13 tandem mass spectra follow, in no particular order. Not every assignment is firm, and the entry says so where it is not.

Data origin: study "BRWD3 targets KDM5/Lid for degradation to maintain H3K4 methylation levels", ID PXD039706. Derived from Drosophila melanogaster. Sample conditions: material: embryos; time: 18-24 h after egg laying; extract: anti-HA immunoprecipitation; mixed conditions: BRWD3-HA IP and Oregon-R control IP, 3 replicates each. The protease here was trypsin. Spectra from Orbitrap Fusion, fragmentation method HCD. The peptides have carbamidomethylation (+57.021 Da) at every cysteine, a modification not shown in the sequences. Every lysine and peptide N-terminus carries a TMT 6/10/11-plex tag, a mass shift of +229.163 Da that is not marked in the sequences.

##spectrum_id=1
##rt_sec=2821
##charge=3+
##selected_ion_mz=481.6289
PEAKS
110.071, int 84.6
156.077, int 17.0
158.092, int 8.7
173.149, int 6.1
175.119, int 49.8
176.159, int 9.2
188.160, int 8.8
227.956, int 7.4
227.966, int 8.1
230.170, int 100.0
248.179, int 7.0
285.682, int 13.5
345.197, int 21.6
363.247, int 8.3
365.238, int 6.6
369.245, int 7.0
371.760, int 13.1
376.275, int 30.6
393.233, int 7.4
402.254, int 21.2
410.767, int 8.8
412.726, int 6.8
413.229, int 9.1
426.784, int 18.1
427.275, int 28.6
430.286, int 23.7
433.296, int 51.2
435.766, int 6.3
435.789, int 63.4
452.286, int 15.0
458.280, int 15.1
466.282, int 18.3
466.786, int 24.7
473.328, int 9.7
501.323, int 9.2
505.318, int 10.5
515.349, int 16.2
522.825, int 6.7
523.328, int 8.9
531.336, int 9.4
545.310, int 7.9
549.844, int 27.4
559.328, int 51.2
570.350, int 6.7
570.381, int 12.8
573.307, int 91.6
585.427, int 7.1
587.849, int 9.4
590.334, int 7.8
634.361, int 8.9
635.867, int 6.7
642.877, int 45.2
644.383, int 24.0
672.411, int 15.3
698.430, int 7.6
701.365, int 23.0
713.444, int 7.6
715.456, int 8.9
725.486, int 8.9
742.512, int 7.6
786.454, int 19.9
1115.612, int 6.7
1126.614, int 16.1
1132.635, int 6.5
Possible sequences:
1) DIDQPLKR 99%
PTMs: only the fixed ones
Calculated mass: 1441.8659 Da
Fragment assignments: 158.092 is y1-NH3+, 175.119 is y1+, 230.170 is intact tag, 345.197 is b1+, 363.247 is y4-NH3++, 371.760 is y4++, 427.275 is y5-NH3++, 430.286 is a2+, 435.789 is y5++, 458.280 is b2+, 515.349 is y2-NH3+, 545.310 is a3+, 549.844 is y7++, 573.307 is b3+, 701.365 is b4+, 725.486 is y4-NH3+, 742.512 is y4+

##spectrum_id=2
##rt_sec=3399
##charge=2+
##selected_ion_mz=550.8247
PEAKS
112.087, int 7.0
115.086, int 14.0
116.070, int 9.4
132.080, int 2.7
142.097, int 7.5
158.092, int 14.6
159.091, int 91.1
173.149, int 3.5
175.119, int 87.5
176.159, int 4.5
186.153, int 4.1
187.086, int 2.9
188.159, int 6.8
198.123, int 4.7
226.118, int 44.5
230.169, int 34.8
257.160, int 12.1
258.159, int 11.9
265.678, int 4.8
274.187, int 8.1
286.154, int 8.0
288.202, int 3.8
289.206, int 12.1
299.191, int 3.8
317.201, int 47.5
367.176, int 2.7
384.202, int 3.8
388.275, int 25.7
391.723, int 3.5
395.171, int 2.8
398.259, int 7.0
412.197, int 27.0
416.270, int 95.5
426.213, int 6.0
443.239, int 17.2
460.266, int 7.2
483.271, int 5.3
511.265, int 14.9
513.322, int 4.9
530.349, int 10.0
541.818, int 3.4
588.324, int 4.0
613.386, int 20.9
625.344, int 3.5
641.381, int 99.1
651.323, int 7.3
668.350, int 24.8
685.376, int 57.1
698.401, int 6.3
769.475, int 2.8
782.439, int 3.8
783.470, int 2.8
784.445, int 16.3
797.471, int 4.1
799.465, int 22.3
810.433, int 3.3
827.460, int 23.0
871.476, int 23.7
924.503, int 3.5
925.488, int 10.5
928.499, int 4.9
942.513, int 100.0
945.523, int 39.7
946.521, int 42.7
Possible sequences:
1) SVPQWVR 99%
PTMs: only the fixed ones
Calculated mass: 1099.6341 Da
Fragment assignments: 112.087 is immonium R-NH3, 158.092 is y1-NH3+, 159.091 is immonium W, 175.119 is y1+, 198.123 is internal-PQ-CO, 226.118 is internal-PQ, 230.169 is intact tag, 257.160 is y2-NH3+, 274.187 is y2+, 286.154 is y4-NH3++, 289.206 is a1+, 317.201 is b1+, 388.275 is a2+, 398.259 is b2-H2O+, 412.197 is internal-PQW, 416.270 is b2+, 443.239 is y3-NH3+, 460.266 is y3+, 511.265 is internal-VPQW, 513.322 is b3+, 541.818 is precursor-H2O++, 588.324 is y4+, 613.386 is a4+, 641.381 is b4+, 668.350 is y5-NH3+, 685.376 is y5+, 784.445 is y6+, 799.465 is a5+, 810.433 is b5-NH3+, 827.460 is b5+

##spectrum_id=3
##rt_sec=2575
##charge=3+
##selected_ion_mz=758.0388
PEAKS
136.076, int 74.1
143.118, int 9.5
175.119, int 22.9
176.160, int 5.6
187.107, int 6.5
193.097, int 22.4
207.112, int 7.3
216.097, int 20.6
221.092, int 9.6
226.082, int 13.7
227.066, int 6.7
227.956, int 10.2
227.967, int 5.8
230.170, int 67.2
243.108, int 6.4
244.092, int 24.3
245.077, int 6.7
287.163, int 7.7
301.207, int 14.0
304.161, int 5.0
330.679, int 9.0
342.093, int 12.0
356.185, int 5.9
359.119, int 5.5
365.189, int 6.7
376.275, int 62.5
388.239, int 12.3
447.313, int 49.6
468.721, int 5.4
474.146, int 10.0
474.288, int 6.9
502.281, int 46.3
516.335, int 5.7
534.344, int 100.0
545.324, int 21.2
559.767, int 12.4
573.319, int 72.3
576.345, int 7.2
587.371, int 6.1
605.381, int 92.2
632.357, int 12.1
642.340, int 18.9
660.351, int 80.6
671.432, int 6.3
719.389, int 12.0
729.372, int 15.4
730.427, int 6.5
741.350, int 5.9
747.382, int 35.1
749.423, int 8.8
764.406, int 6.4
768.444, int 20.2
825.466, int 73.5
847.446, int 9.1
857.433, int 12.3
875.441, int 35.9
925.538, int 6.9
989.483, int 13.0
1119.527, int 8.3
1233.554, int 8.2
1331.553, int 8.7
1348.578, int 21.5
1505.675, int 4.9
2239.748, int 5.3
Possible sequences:
1) ASNASSQNEDDVGYASAK 99%
PTMs: only the fixed ones
Calculated mass: 2271.1021 Da
Fragment assignments: 136.076 is immonium Y, 193.097 is internal-GY-CO, 216.097 is internal-SQ, 221.092 is internal-GY, 226.082 is internal-NE-H2O, 227.066 is internal-ED-H2O, 230.170 is intact tag, 243.108 is internal-QN, 244.092 is internal-NE, 245.077 is internal-ED, 301.207 is b1+, 359.119 is internal-NED, 376.275 is y1+, 388.239 is b2+, 447.313 is y2+, 474.146 is internal-NEDD, 474.288 is a3+, 502.281 is b3+, 516.335 is y3-H2O+, 534.344 is y3+, 545.324 is a4+, 573.319 is b4+, 587.371 is y4-H2O+, 605.381 is y4+, 632.357 is a5+, 642.340 is b5-H2O+, 660.351 is b5+, 719.389 is a6+, 729.372 is b6-H2O+, 747.382 is b6+, 768.444 is y5+, 825.466 is y6+, 847.446 is a7+, 857.433 is b7-H2O+, 875.441 is b7+, 989.483 is b8+, 1233.554 is b10+, 1331.553 is b11-NH3+, 1348.578 is b11+

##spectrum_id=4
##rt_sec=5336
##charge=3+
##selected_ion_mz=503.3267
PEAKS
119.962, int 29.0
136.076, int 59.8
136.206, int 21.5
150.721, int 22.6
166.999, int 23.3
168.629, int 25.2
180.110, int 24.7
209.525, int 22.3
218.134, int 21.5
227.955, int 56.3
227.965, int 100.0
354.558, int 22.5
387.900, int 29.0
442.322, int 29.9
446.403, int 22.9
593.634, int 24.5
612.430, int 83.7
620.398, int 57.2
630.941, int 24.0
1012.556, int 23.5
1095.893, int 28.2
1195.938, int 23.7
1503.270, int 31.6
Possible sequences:
1) LVVALYPFK 90%
PTMs: only the fixed ones
Calculated mass: 1506.9580 Da
Fragment assignments: 136.076 is immonium Y, 442.322 is b2+, 612.430 is b4+, 620.398 is y3+

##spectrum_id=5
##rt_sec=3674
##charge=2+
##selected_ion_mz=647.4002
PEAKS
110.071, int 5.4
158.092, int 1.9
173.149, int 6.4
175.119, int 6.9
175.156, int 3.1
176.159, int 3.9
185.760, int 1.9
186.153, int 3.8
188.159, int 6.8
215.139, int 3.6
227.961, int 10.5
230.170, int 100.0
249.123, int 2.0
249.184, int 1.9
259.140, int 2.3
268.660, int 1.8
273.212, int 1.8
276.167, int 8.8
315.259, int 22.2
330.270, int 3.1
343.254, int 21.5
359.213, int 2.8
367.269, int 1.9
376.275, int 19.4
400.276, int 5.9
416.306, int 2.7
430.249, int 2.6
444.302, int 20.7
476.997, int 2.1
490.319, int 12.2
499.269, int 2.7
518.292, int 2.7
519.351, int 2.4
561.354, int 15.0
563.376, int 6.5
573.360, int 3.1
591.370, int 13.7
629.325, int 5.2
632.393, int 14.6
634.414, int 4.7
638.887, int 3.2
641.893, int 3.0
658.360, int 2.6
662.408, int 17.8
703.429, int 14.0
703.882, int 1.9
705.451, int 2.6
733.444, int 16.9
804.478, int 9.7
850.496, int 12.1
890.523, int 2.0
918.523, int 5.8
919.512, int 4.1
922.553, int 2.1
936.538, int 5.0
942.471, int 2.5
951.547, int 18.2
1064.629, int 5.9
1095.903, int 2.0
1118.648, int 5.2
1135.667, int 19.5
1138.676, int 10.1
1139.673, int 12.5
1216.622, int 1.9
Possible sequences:
1) LTFAAANK 99%
PTMs: only the fixed ones
Calculated mass: 1292.7858 Da
Fragment assignments: 230.170 is intact tag, 249.123 is internal-TF, 315.259 is a1+, 343.254 is b1+, 376.275 is y1+, 416.306 is a2+, 444.302 is b2+, 490.319 is y2+, 561.354 is y3+, 563.376 is a3+, 573.360 is b3-H2O+, 591.370 is b3+, 632.393 is y4+, 634.414 is a4+, 638.887 is precursor-NH3++, 662.408 is b4+, 703.429 is y5+, 705.451 is a5+, 733.444 is b5+, 804.478 is b6+, 850.496 is y6+, 890.523 is a7+, 918.523 is b7+, 951.547 is y7+

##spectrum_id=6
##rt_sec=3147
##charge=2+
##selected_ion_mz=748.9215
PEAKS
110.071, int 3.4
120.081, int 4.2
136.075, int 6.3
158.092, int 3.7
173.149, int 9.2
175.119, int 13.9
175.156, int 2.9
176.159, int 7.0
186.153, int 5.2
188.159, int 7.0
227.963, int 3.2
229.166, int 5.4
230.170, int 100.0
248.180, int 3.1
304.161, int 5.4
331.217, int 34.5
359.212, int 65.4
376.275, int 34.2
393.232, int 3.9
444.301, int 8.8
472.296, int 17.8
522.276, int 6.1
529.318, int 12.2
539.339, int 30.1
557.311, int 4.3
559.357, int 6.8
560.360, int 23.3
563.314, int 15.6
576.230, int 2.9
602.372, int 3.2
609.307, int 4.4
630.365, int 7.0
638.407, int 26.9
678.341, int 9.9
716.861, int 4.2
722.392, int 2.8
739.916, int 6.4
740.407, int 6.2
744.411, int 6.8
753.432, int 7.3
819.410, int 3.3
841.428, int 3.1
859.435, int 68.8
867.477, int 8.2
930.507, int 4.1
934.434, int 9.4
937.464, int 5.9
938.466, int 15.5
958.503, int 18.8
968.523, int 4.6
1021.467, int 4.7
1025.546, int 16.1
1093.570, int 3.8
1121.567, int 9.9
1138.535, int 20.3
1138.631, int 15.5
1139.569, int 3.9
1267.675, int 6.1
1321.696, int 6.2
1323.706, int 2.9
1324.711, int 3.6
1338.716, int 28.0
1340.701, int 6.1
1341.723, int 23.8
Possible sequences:
1) ELGTNDVYK 99%
PTMs: only the fixed ones
Calculated mass: 1495.8288 Da
Fragment assignments: 136.075 is immonium Y, 230.170 is intact tag, 331.217 is a1+, 359.212 is b1+, 376.275 is y1+, 444.301 is a2+, 472.296 is b2+, 529.318 is b3+, 539.339 is y2+, 602.372 is a4+, 630.365 is b4+, 638.407 is y3+, 739.916 is precursor-H2O++, 740.407 is precursor-NH3++, 744.411 is b5+, 753.432 is y4+, 841.428 is b6-H2O+, 859.435 is b6+, 867.477 is y5+, 930.507 is a7+, 958.503 is b7+, 968.523 is y6+, 1025.546 is y7+, 1093.570 is a8+, 1121.567 is b8+, 1138.631 is y8+

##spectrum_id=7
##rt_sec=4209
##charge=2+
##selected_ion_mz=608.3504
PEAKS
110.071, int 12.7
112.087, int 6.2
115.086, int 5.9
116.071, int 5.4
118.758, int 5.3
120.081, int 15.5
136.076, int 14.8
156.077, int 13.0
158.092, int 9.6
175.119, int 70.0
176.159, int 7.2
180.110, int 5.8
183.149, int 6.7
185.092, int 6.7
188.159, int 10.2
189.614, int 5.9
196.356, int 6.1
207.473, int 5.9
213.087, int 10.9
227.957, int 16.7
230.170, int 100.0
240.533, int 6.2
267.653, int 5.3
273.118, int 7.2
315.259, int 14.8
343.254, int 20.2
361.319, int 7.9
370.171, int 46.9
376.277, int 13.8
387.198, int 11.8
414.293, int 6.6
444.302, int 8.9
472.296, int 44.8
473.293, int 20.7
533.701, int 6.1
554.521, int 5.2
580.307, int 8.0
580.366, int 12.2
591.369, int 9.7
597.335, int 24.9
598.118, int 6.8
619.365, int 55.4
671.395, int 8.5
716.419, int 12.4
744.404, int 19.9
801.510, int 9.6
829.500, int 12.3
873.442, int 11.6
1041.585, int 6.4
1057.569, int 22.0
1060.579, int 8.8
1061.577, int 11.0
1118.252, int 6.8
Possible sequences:
1) IEFPLPDR 99%
PTMs: only the fixed ones
Calculated mass: 1214.6862 Da
Fragment assignments: 112.087 is immonium R-NH3, 120.081 is immonium F, 158.092 is y1-NH3+, 175.119 is y1+, 185.092 is internal-PD-CO, 213.087 is internal-PD, 230.170 is intact tag, 273.118 is y2-NH3+, 315.259 is a1+, 343.254 is b1+, 370.171 is y3-NH3+, 387.198 is y3+, 444.302 is a2+, 472.296 is b2+, 580.307 is y5-NH3+, 591.369 is a3+, 597.335 is y5+, 619.365 is b3+, 716.419 is b4+, 744.404 is y6+, 801.510 is a5+, 829.500 is b5+, 873.442 is y7+, 1041.585 is b7+

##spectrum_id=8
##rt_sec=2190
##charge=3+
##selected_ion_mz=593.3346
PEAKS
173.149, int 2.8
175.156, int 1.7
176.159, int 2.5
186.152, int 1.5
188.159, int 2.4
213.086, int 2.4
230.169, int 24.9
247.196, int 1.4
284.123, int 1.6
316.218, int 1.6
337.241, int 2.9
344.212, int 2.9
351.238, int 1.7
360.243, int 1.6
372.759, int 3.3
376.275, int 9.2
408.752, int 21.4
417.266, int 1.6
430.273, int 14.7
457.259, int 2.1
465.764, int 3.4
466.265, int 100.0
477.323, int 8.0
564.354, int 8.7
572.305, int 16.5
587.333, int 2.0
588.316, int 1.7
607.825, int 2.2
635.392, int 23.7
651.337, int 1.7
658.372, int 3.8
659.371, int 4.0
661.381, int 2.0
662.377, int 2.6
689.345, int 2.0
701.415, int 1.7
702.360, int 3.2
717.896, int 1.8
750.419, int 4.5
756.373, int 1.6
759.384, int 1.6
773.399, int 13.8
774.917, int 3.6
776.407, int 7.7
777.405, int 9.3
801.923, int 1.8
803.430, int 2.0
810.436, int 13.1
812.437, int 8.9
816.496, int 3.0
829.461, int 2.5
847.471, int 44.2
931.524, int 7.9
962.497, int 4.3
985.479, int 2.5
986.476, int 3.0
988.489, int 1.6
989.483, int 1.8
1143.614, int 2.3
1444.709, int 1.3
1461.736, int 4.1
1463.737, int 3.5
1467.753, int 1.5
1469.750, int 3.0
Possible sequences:
1) NKDDPDASTK 99%
PTMs: only the fixed ones
Calculated mass: 1776.9826 Da
Fragment assignments: 213.086 is internal-DP, 230.169 is intact tag, 284.123 is internal-PDA, 316.218 is a1+, 344.212 is b1+, 351.238 is b2++, 376.275 is y1+, 408.752 is b3++, 457.259 is b4-H2O++, 466.265 is b4++, 477.323 is y2+, 564.354 is y3+, 572.305 is b6++, 587.333 is precursor-H2O+++, 588.316 is internal-KDD, 607.825 is b7++, 635.392 is y4+, 651.337 is b8++, 717.896 is y9++, 750.419 is y5+, 816.496 is b3+, 829.461 is y6-H2O+, 847.471 is y6+, 931.524 is b4+, 962.497 is y7+

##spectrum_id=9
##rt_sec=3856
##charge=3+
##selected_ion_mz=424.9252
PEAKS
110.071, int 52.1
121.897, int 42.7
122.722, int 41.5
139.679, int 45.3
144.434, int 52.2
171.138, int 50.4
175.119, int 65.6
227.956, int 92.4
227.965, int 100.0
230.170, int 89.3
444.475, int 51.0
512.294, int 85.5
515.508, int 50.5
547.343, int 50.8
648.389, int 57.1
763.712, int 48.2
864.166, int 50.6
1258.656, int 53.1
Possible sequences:
1) FIGTLVTHR 98%
PTMs: only the fixed ones
Calculated mass: 1271.7553 Da
Fragment assignments: 110.071 is immonium H, 175.119 is y1+, 230.170 is intact tag, 512.294 is y4+, 547.343 is b3+, 648.389 is b4+

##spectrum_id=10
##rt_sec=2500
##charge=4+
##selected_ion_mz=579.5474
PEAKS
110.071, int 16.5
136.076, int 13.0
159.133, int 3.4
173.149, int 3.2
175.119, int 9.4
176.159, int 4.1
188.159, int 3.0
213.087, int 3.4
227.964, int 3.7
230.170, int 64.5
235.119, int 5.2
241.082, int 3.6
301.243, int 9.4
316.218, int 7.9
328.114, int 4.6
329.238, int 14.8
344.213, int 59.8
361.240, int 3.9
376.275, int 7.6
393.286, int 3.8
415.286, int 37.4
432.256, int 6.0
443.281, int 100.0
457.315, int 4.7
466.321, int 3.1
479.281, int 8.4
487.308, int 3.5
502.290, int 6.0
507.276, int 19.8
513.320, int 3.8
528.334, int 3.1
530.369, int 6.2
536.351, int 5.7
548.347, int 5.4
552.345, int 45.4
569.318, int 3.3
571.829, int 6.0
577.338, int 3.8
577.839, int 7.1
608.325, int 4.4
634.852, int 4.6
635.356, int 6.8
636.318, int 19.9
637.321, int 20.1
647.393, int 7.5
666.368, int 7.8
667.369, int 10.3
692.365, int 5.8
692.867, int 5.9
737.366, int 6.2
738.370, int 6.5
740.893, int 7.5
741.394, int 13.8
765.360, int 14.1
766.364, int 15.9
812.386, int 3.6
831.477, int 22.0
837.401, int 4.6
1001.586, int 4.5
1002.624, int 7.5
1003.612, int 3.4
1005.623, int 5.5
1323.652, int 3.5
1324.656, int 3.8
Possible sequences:
1) NYEEAPDDEKPHSGLR 99%
PTMs: only the fixed ones
Calculated mass: 2314.1595 Da
Fragment assignments: 110.071 is immonium H, 136.076 is immonium Y, 175.119 is y1+, 230.170 is intact tag, 316.218 is a1+, 328.114 is internal-PDD, 344.213 is b1+, 432.256 is y4+, 479.281 is a2+, 507.276 is b2+, 569.318 is y5+, 608.325 is a3+, 636.318 is b3+, 666.368 is y6+, 737.366 is a4+, 765.360 is b4+, 1005.623 is y7-H2O+

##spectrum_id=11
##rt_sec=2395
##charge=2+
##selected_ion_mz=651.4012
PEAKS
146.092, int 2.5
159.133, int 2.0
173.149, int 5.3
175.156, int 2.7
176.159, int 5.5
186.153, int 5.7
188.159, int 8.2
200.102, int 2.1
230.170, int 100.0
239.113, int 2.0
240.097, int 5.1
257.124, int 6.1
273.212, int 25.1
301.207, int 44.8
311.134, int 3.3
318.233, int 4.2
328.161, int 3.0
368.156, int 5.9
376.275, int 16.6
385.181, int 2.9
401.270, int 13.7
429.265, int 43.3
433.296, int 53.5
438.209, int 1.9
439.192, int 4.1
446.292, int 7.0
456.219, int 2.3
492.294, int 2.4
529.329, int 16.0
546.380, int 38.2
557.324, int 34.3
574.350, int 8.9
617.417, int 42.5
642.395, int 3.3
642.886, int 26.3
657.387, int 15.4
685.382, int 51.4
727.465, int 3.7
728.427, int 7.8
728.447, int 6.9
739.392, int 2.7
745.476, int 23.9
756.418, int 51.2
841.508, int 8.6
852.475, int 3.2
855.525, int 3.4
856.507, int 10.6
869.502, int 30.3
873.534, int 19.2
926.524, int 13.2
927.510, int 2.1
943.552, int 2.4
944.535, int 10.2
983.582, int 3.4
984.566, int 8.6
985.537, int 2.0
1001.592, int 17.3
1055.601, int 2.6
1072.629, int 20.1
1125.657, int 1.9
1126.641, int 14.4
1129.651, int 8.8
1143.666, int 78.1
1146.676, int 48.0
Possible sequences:
1) AQQQALGK 99%
PTMs: only the fixed ones
Calculated mass: 1300.7869 Da
Fragment assignments: 200.102 is internal-QA, 230.170 is intact tag, 257.124 is internal-QQ, 273.212 is a1+, 301.207 is b1+, 328.161 is internal-QQA, 376.275 is y1+, 385.181 is internal-QQQ, 401.270 is a2+, 429.265 is b2+, 433.296 is y2+, 456.219 is internal-QQQA, 529.329 is a3+, 546.380 is y3+, 557.324 is b3+, 617.417 is y4+, 642.395 is precursor-H2O++, 642.886 is precursor-NH3++, 657.387 is a4+, 685.382 is b4+, 728.427 is a5+, 728.447 is y5-NH3+, 739.392 is b5-NH3+, 745.476 is y5+, 756.418 is b5+, 841.508 is a6+, 852.475 is b6-NH3+, 856.507 is y6-NH3+, 869.502 is b6+, 873.534 is y6+, 926.524 is b7+, 984.566 is y7-NH3+, 1001.592 is y7+

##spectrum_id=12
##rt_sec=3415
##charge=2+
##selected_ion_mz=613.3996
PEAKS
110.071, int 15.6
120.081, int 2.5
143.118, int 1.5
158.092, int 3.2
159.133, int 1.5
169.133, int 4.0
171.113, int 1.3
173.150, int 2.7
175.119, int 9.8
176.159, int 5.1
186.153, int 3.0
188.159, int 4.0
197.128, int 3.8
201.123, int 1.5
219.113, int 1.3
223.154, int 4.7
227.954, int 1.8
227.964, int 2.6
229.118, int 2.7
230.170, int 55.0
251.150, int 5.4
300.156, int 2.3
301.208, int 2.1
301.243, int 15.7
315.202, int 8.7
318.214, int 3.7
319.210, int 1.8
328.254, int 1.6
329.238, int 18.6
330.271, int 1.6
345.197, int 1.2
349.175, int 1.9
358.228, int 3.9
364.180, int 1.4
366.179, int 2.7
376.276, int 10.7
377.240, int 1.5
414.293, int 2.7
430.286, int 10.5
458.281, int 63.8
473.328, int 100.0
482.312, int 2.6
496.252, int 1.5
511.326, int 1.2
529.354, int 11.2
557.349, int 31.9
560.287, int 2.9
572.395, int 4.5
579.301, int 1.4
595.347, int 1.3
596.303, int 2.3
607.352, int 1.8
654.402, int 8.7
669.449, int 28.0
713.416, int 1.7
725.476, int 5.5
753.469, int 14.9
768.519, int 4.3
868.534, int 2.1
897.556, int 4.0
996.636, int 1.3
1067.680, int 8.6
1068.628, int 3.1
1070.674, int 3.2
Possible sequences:
1) VEVPVPK 80%
Fragment assignments: 169.133 is internal-VP-CO, 197.128 is internal-VP, 201.123 is internal-EV-CO, 229.118 is internal-EV, 230.170 is intact tag, 301.243 is a1+, 329.238 is b1+, 376.276 is y1+, 430.286 is a2+, 458.281 is b2+, 473.328 is y2+, 529.354 is a3+, 557.349 is b3+, 572.395 is y3+, 654.402 is b4+, 669.449 is y4+, 725.476 is a5+, 753.469 is b5+, 768.519 is y5+, 897.556 is y6+

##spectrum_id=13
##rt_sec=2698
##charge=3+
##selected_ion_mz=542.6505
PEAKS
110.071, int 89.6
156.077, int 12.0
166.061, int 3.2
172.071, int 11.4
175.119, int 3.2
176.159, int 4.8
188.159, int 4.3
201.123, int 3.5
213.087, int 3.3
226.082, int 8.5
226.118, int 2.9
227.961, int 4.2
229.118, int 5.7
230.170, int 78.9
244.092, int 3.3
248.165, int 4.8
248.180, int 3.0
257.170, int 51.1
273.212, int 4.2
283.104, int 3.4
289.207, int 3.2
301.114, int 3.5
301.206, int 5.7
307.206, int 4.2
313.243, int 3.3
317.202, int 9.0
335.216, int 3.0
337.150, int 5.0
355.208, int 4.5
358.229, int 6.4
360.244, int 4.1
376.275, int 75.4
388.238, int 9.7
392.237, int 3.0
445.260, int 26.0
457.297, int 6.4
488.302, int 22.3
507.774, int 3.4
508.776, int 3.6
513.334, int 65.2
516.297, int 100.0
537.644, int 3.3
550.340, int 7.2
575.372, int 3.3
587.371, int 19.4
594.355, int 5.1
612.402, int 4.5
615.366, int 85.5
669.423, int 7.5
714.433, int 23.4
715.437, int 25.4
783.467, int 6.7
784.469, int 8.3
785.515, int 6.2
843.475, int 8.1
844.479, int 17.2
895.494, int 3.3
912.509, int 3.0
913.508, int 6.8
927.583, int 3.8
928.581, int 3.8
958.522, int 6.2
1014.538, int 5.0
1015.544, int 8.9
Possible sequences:
1) SAGAVVENGVHK 99%
PTMs: only the fixed ones
Calculated mass: 1624.9302 Da
Fragment assignments: 110.071 is immonium H, 172.071 is internal-NG, 201.123 is internal-VE-CO, 226.082 is internal-EN-H2O, 229.118 is internal-VE, 230.170 is intact tag, 244.092 is internal-EN, 257.170 is y2++, 283.104 is internal-ENG-H2O, 289.207 is a1+, 301.114 is internal-ENG, 317.202 is b1+, 335.216 is y4++, 360.244 is a2+, 376.275 is y1+, 388.238 is b2+, 392.237 is y5++, 445.260 is b3+, 488.302 is a4+, 513.334 is y2+, 516.297 is b4+, 587.371 is a5+, 612.402 is y3+, 615.366 is b5+, 669.423 is y4+, 714.433 is b6+, 783.467 is y5+, 843.475 is b7+, 912.509 is y6+, 1014.538 is b9+